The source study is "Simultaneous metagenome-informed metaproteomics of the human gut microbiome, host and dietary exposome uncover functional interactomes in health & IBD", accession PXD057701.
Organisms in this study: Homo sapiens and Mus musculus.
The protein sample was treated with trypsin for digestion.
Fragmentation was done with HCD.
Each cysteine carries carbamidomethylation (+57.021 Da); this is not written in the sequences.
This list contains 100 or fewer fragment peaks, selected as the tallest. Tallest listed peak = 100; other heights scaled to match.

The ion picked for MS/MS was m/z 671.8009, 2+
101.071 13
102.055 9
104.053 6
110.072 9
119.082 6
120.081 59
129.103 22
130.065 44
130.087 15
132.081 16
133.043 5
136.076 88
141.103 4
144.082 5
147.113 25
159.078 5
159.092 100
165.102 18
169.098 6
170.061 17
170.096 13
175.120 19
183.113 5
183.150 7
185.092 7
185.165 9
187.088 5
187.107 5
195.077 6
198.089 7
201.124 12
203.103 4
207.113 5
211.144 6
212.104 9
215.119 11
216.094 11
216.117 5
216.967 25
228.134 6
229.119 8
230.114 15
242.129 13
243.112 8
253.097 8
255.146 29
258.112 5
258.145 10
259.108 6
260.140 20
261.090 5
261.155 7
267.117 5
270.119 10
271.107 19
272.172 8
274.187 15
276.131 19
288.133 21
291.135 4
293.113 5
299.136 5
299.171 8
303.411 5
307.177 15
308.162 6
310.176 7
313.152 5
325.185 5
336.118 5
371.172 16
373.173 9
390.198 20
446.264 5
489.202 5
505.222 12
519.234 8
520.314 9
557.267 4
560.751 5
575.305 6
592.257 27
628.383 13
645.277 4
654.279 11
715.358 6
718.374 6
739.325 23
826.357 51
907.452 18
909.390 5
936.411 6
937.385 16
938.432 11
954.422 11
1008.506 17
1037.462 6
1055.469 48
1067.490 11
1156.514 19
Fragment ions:
ion	m/z
imm W	159.092
imm F	120.081
y7	826.357
y9	1055.469
y5	592.257
y1	147.113
y6	739.325
y1-H2O	129.103
b2	288.133
a2	260.140
y3	390.198
y10	1156.514
b3-H2O	371.172
y8-NH3	937.385
y1-NH3	130.087
imm Q	101.071
y4	505.222
y8	954.422
b2-H2O	270.119
y2-H2O	258.145
imm E	102.055
y3-NH3	373.173
y9-H2O++	519.234
y8-H2O	936.411
y9-H2O	1037.462
Top hit: WTTQSFSDNEK
Posterior probability: 99%
Modified residues: none
Elemental formula: C58H83N15O22
Theoretical neutral mass: 1341.5837 Da
Mass error: +2.6 ppm
Matched intensity: 42%
Cleavages seen: 9 of 10
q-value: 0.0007
Organism: Mus musculus
Measured neutral mass: 1341.587 Da